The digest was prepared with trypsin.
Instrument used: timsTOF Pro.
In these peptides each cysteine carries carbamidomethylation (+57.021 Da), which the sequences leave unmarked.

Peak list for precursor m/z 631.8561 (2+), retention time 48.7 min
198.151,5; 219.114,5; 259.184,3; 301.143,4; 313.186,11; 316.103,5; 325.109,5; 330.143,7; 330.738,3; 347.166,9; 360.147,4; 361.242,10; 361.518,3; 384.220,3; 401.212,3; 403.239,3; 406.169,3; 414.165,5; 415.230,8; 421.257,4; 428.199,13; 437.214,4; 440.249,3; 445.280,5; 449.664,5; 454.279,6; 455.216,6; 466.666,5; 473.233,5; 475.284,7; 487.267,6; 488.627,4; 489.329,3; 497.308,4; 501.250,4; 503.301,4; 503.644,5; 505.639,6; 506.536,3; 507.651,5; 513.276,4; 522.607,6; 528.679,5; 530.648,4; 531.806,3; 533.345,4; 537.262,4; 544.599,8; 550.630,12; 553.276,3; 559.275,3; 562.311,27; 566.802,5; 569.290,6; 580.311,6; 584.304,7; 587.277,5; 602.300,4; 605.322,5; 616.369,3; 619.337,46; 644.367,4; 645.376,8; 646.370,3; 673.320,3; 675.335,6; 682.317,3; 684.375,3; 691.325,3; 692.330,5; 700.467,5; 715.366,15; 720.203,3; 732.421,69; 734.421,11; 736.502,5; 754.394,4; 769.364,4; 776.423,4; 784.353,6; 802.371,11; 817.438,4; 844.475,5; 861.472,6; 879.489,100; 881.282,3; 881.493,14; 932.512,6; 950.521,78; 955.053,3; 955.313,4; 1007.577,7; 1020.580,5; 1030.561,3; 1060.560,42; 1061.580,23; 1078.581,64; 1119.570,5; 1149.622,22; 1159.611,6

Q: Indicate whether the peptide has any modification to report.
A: None.

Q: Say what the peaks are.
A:
- y3 +TLK, 361.242
- y4 +N, 475.284
- y5 +S, 562.311
- y6 +G, 619.337
- y7 +L, 732.421
- y8 +F, 879.489
- y8++, 440.249
- y9 +A, 950.521
- y10 +Q, 1078.581
- y11 +A, 1149.622
- b3 +LAQ, 313.186
- b4 +A, 384.220
- b6 +FL, 644.367
- y6-NH3, 602.300
- y8-H2O, 861.472
- y9-H2O, 932.512
- y10-H2O, 1060.560
- y11-NH3++, 566.802
- b5-H2O, 513.276
- b7-NH3, 684.375
- QAF internal, 347.166
- GSNT internal, 360.147

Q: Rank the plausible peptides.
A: LAQAFLGSNTLK 99%